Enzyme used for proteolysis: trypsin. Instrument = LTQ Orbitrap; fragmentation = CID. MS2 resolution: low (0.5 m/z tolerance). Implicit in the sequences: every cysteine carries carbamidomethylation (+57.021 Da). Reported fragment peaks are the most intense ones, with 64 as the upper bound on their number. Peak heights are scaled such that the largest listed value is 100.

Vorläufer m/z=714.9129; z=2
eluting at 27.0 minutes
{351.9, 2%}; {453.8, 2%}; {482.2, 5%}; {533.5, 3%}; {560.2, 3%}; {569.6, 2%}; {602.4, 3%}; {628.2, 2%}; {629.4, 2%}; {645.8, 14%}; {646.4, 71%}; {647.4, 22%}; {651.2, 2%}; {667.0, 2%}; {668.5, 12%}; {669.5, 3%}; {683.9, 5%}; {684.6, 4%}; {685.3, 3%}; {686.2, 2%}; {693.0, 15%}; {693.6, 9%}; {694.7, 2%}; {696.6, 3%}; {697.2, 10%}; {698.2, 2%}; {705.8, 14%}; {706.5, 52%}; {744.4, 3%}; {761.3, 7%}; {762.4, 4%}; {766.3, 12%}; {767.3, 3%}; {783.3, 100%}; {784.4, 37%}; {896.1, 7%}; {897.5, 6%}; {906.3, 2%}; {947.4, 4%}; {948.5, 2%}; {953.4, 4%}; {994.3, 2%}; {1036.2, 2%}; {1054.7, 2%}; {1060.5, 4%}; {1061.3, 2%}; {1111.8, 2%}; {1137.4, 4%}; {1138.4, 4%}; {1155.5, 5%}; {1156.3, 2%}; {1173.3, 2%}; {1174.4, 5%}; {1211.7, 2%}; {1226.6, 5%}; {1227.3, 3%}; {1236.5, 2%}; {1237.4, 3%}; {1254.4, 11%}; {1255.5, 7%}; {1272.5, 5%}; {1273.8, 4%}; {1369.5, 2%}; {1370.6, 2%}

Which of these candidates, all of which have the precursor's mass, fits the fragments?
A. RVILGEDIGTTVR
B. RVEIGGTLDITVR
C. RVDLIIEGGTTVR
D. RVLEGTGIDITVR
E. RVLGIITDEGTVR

Answer: A
The b and y ion matches total 16 for A, 6 for B, 9 for C, 7 for D and 7 for E.

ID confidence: 0.99
What each peak is:
482.2,b4
646.4,y6
647.4,y6 iso1
668.5,b6
669.5,b6 iso1
705.8,precursor-H2O^2
744.4,y7-NH3
761.3,y7
762.4,y7 iso1
766.3,b7-NH3
767.3,b7-NH3 iso1
783.3,b7
784.4,b7 iso1
947.4,y9
948.5,y9 iso1
953.4,b9
1060.5,y10
1061.3,y10 iso1
1137.4,b11-H2O
1138.4,b11-NH3
1226.6,a12
1254.4,b12
1255.5,b12 iso1
1272.5,y12